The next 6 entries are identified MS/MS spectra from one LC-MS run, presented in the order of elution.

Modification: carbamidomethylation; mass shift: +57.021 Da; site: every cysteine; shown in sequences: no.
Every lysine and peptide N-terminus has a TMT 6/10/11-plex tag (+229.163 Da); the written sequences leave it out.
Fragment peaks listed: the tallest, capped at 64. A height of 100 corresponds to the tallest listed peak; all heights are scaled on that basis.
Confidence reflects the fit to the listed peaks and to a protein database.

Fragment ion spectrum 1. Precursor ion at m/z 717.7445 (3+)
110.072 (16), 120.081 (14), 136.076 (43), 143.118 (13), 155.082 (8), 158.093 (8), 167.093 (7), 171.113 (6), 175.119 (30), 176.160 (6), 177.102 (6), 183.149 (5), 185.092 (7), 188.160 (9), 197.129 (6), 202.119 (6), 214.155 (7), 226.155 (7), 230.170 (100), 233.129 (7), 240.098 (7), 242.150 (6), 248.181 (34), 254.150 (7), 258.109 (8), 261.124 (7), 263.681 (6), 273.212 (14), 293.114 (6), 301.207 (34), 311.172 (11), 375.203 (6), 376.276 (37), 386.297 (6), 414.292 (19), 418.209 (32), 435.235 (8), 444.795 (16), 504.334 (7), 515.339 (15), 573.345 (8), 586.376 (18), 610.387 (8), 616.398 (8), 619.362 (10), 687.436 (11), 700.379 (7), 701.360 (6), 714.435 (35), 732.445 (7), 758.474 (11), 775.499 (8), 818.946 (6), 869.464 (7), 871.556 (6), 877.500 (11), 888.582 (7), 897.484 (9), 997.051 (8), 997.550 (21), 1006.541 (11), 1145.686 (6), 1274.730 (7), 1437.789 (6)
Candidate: ALTAQYEQELAATRK (confident, 99%)
Elemental formula: C89[13C]8H161N23[15N]2O29 | From protein: ATP synthase subunit b' (atpF2, Q31RF4) | Position in protein: 75-89 | Order taken from the database: Q8-E9, A11-R14
What each peak is:
110.072 16 n/a
120.081 14 n/a
136.076 43 imm(Y)
143.118 13 n/a
155.082 8 n/a
158.093 8 n/a
167.093 7 n/a
171.113 6 n/a
175.119 30 n/a
176.160 6 n/a
177.102 6 n/a
183.149 5 n/a
185.092 7 n/a
188.160 9 n/a
197.129 6 n/a
202.119 6 n/a
214.155 7 n/a
226.155 7 n/a
230.170 100 intact tag
233.129 7 n/a
240.098 7 EQ-H2O internal
242.150 6 n/a
248.181 34 n/a
254.150 7 n/a
258.109 8 EQ internal
261.124 7 n/a
263.681 6 n/a
273.212 14 a1
293.114 6 YE internal
301.207 34 b1
311.172 11 n/a
375.203 6 n/a
376.276 37 y1
386.297 6 a2
414.292 19 b2
418.209 32 n/a
435.235 8 n/a
444.795 16 y6²⁺
504.334 7 n/a
515.339 15 b3
573.345 8 y8²⁺
586.376 18 b4
610.387 8 n/a
616.398 8 y3-NH3
619.362 10 n/a
687.436 11 y4-NH3
700.379 7 n/a
701.360 6 n/a
714.435 35 b5
732.445 7 n/a
758.474 11 y5-NH3
775.499 8 y5
818.946 6 y12²⁺
869.464 7 y13²⁺
871.556 6 y6-NH3
877.500 11 b6
888.582 7 y6
897.484 9 n/a
997.051 8 n/a
997.550 21 n/a
1006.541 11 b7
1145.686 6 y8
1274.730 7 y9
1437.789 6 y10

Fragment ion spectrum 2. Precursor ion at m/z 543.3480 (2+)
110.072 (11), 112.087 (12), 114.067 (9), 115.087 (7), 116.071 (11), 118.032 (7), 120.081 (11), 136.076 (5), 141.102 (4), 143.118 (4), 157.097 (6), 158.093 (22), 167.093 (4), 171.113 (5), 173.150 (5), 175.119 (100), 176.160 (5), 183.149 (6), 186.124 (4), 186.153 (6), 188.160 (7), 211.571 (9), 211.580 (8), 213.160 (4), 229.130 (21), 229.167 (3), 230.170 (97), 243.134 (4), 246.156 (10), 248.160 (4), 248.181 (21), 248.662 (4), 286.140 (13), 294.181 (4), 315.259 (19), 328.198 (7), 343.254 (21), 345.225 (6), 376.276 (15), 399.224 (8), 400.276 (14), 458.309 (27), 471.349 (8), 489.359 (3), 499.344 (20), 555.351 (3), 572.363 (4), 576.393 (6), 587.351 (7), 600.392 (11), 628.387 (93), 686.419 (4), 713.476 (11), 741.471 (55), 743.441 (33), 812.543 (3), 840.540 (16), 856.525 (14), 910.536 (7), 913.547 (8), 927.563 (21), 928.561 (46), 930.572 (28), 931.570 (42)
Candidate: LGVEIVAR (confident, 99%)
Elemental formula: C46[13C]4H89N12[15N]O13 | From protein: Chaperonin GroEL 2 (groEL2, Q5N3T6) | Position in protein: 439-446 | Order taken from the database: none
What each peak is:
110.072 11 n/a
112.087 12 imm(R-NH3)
114.067 9 n/a
115.087 7 n/a
116.071 11 n/a
118.032 7 n/a
120.081 11 n/a
136.076 5 n/a
141.102 4 n/a
143.118 4 VA-CO internal
157.097 6 GV internal
158.093 22 y1-NH3
167.093 4 n/a
171.113 5 VA internal
173.150 5 n/a
175.119 100 y1
176.160 5 n/a
183.149 6 n/a
186.124 4 n/a
186.153 6 n/a
188.160 7 n/a
211.571 9 n/a
211.580 8 n/a
213.160 4 IV internal
229.130 21 y2-NH3
229.167 3 n/a
230.170 97 intact tag
243.134 4 EI internal
246.156 10 y2
248.160 4 n/a
248.181 21 n/a
248.662 4 n/a
286.140 13 GVE internal
294.181 4 y5²⁺
315.259 19 a1
328.198 7 y3-NH3
343.254 21 b1
345.225 6 y3
376.276 15 n/a
399.224 8 GVEI internal
400.276 14 b2
458.309 27 y4
471.349 8 a3
489.359 3 n/a
499.344 20 b3
555.351 3 n/a
572.363 4 n/a
576.393 6 n/a
587.351 7 y5
600.392 11 a4
628.387 93 b4
686.419 4 y6
713.476 11 a5
741.471 55 b5
743.441 33 y7
812.543 3 a6
840.540 16 b6
856.525 14 n/a
910.536 7 n/a
913.547 8 n/a
927.563 21 n/a
928.561 46 n/a
930.572 28 n/a
931.570 42 n/a

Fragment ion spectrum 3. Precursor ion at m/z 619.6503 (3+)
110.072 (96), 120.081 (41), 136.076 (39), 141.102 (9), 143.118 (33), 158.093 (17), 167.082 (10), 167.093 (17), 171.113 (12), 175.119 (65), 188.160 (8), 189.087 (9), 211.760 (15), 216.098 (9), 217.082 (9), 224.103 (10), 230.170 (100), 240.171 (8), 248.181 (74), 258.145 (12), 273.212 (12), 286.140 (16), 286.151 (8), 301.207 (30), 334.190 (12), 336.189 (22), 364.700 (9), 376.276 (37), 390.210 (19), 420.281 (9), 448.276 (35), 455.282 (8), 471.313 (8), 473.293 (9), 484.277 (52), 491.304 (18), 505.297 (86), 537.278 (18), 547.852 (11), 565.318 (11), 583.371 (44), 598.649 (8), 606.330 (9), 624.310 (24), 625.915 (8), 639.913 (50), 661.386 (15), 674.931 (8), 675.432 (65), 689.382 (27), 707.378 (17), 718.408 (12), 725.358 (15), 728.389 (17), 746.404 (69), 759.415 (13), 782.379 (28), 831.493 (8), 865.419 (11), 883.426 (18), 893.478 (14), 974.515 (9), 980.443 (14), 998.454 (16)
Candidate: AFGPSGLDTGTSFSQR (confident, 99%)
Elemental formula: C78[13C]4H126N21[15N]O27 | Order taken from the database: P4-S5, S14-Q15
What each peak is:
110.072 96 n/a
120.081 41 imm(F)
136.076 39 n/a
141.102 9 n/a
143.118 33 n/a
158.093 17 y1-NH3
167.082 10 n/a
167.093 17 n/a
171.113 12 n/a
175.119 65 y1
188.160 8 n/a
189.087 9 n/a
211.760 15 n/a
216.098 9 n/a
217.082 9 n/a
224.103 10 n/a
230.170 100 intact tag
240.171 8 n/a
248.181 74 n/a
258.145 12 SGL internal
273.212 12 a1
286.140 16 GLD internal
286.151 8 y2-NH3
301.207 30 b1
334.190 12 n/a
336.189 22 n/a
364.700 9 n/a
376.276 37 n/a
390.210 19 y3
420.281 9 a2
448.276 35 b2
455.282 8 n/a
471.313 8 n/a
473.293 9 n/a
484.277 52 n/a
491.304 18 n/a
505.297 86 b3
537.278 18 y4
547.852 11 n/a
565.318 11 n/a
583.371 44 n/a
598.649 8 n/a
606.330 9 n/a
624.310 24 y5
625.915 8 n/a
639.913 50 n/a
661.386 15 a5
674.931 8 n/a
675.432 65 n/a
689.382 27 b5
707.378 17 n/a
718.408 12 a6
725.358 15 y6
728.389 17 b6-H2O
746.404 69 b6
759.415 13 n/a
782.379 28 y7
831.493 8 n/a
865.419 11 y8-H2O
883.426 18 y8
893.478 14 n/a
974.515 9 b8
980.443 14 y9-H2O
998.454 16 y9

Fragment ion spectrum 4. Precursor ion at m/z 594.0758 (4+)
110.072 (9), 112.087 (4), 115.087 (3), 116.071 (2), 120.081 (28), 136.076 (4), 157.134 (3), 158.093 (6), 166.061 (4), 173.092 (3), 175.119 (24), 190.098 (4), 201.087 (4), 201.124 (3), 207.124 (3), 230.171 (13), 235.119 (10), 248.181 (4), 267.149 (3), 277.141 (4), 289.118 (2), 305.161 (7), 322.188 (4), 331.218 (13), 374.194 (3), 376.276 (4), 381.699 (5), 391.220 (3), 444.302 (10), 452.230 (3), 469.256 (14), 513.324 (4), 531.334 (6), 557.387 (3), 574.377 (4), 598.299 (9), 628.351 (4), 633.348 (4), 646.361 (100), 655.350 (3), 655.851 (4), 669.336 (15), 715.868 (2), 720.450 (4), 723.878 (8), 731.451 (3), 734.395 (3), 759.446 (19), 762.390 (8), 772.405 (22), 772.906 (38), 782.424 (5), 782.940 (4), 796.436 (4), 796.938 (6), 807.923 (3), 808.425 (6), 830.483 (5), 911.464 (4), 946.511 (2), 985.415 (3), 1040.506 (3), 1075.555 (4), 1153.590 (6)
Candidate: TLSDLAPHRLEEIAEFFR (confident, 99%)
Elemental formula: C105[13C]4H170N27[15N]O31 | From protein: Inorganic pyrophosphatase (ppa, Q31NF6) | Position in protein: 119-136 | Order taken from the database: none
What each peak is:
110.072 9 imm(H)
112.087 4 imm(R-NH3)
115.087 3 n/a
116.071 2 n/a
120.081 28 imm(F)
136.076 4 n/a
157.134 3 n/a
158.093 6 y1-NH3
166.061 4 n/a
173.092 3 AE-CO internal
175.119 24 y1
190.098 4 n/a
201.087 4 AE internal
201.124 3 LS internal
207.124 3 PH-CO internal
230.171 13 intact tag
235.119 10 PH internal
248.181 4 n/a
267.149 3 n/a
277.141 4 n/a
289.118 2 n/a
305.161 7 y2-NH3
322.188 4 y2
331.218 13 b1
374.194 3 n/a
376.276 4 n/a
381.699 5 n/a
391.220 3 PHR internal
444.302 10 b2
452.230 3 y3-NH3
469.256 14 y3
513.324 4 b3-H2O
531.334 6 b3
557.387 3 n/a
574.377 4 n/a
598.299 9 y4
628.351 4 b4-H2O
633.348 4 PHRLE internal
646.361 100 b4
655.350 3 y10²⁺
655.851 4 y10²⁺+i
669.336 15 y5
715.868 2 n/a
720.450 4 n/a
723.878 8 y11²⁺
731.451 3 a5
734.395 3 n/a
759.446 19 b5
762.390 8 PHRLEE internal
772.405 22 y12²⁺
772.906 38 y12²⁺+i
782.424 5 y6
782.940 4 n/a
796.436 4 b12²⁺
796.938 6 b12²⁺+i
807.923 3 y13²⁺
808.425 6 y13²⁺+i
830.483 5 b6
911.464 4 y7
946.511 2 n/a
985.415 3 n/a
1040.506 3 y8
1075.555 4 n/a
1153.590 6 y9

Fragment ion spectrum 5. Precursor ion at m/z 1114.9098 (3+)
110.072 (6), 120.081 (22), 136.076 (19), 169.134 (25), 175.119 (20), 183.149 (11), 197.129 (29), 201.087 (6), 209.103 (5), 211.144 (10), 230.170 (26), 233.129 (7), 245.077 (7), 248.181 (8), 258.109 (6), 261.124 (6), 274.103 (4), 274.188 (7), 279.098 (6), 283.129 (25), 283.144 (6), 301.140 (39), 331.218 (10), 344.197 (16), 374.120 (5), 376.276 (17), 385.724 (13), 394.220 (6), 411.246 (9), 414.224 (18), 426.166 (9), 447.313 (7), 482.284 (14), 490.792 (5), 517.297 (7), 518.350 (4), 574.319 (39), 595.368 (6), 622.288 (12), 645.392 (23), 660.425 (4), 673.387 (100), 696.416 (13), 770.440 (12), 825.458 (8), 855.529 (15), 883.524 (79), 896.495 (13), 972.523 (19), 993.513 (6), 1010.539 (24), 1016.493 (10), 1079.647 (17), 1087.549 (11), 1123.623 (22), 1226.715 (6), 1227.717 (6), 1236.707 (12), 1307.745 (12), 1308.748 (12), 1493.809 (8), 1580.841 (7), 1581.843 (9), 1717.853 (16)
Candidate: TWGVPIPVFYDEESGEALLNAETIAHVR (confident, 99%)
Elemental formula: C150[13C]4H233N36[15N]O46 | From protein: Isoleucine--tRNA ligase (ileS, Q5N1G1) | Position in protein: 470-497 | Order taken from the database: P7-V8, Y10-E13, G15-E16
What each peak is:
110.072 6 imm(H)
120.081 22 imm(F)
136.076 19 imm(Y)
169.134 25 VP-CO internal
175.119 20 y1
183.149 11 PI-CO internal
197.129 29 VP internal
201.087 6 EA internal
209.103 5 AH internal
211.144 10 PI internal
230.170 26 intact tag
233.129 7 n/a
245.077 7 DE internal
248.181 8 n/a
258.109 6 GEA internal
261.124 6 n/a
274.103 4 ESG internal
274.188 7 y2
279.098 6 YD internal
283.129 25 n/a
283.144 6 n/a
301.140 39 n/a
331.218 10 b1
344.197 16 PVF internal
374.120 5 DEE internal
376.276 17 n/a
385.724 13 n/a
394.220 6 y3-NH3
411.246 9 y3
414.224 18 n/a
426.166 9 FYD internal
447.313 7 n/a
482.284 14 y4
490.792 5 n/a
517.297 7 b2
518.350 4 n/a
574.319 39 b3
595.368 6 y5
622.288 12 PVFYD internal
645.392 23 a4
660.425 4 n/a
673.387 100 b4
696.416 13 y6
770.440 12 b5
825.458 8 y7
855.529 15 a6
883.524 79 b6
896.495 13 y8
972.523 19 n/a
993.513 6 y9-NH3
1010.539 24 y9
1016.493 10 n/a
1079.647 17 b8
1087.549 11 n/a
1123.623 22 y10
1226.715 6 b9
1227.717 6 b9+i
1236.707 12 y11
1307.745 12 y12
1308.748 12 y12+i
1493.809 8 y14
1580.841 7 y15
1581.843 9 y15+i
1717.853 16 n/a

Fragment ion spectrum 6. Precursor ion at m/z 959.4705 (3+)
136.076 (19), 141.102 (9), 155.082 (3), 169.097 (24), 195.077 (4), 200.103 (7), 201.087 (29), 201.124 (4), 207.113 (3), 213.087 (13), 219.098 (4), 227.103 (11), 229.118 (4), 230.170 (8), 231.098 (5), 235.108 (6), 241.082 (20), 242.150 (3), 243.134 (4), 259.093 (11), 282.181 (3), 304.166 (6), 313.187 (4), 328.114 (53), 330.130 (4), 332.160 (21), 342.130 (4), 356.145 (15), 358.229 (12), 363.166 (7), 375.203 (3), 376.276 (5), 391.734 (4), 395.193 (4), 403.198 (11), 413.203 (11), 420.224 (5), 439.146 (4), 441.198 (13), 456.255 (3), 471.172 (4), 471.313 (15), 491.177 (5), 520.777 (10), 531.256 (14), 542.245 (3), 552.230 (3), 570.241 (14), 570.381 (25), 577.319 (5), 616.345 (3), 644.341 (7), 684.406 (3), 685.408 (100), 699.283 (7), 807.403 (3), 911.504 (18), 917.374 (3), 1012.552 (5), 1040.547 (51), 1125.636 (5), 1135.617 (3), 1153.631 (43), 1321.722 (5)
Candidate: QLVDPEELPAYAQLYPDDLEEEA (fairly confident, 90%)
Elemental formula: C126[13C]4H195N26[15N]O46 | From protein: Uncharacterized protein (Synpcc7942_0167, Q31RX0) | Position in protein: 54-76 | Order taken from the database: P5-E6, P9-A10, Y11-Y15, P16-E21, E22-A23
What each peak is:
136.076 19 imm(Y)
141.102 9 PA-CO internal
155.082 3 n/a
169.097 24 PA internal
195.077 4 n/a
200.103 7 AQ internal
201.087 29 y2-H2O
201.124 4 DL-CO internal
207.113 3 AY-CO internal
213.087 13 DP internal
219.098 4 y2
227.103 11 PE internal
229.118 4 DL internal
230.170 8 intact tag
231.098 5 EE-CO internal
235.108 6 AY internal
241.082 20 EE-H2O internal
242.150 3 QL internal
243.134 4 EL internal
259.093 11 EE internal
282.181 3 LPA internal
304.166 6 n/a
313.187 4 AQL internal
328.114 53 PDD internal
330.130 4 y3-H2O
332.160 21 PAY internal
342.130 4 DPE internal
356.145 15 PEE internal
358.229 12 b1
363.166 7 YAQ internal
375.203 3 n/a
376.276 5 n/a
391.734 4 n/a
395.193 4 n/a
403.198 11 PAYA internal
413.203 11 n/a
420.224 5 n/a
439.146 4 n/a
441.198 13 VDPE internal
456.255 3 n/a
471.172 4 DPEE internal
471.313 15 b2
491.177 5 YPDD internal
520.777 10 n/a
531.256 14 PAYAQ internal
542.245 3 n/a
552.230 3 n/a
570.241 14 PDDLE internal
570.381 25 b3
577.319 5 n/a
616.345 3 n/a
644.341 7 PAYAQL internal
684.406 3 n/a
685.408 100 b4
699.283 7 PDDLEE internal
807.403 3 n/a
911.504 18 b6
917.374 3 y8
1012.552 5 a7
1040.547 51 b7
1125.636 5 a8
1135.617 3 b8-H2O
1153.631 43 b8
1321.722 5 b10

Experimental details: The sample is from Synechococcus elongatus PCC 7942 = FACHB-805. Experimental condition: strain: PCC 7942. Enzymatic digestion was performed using trypsin. Acquisition instrument: Q Exactive HF.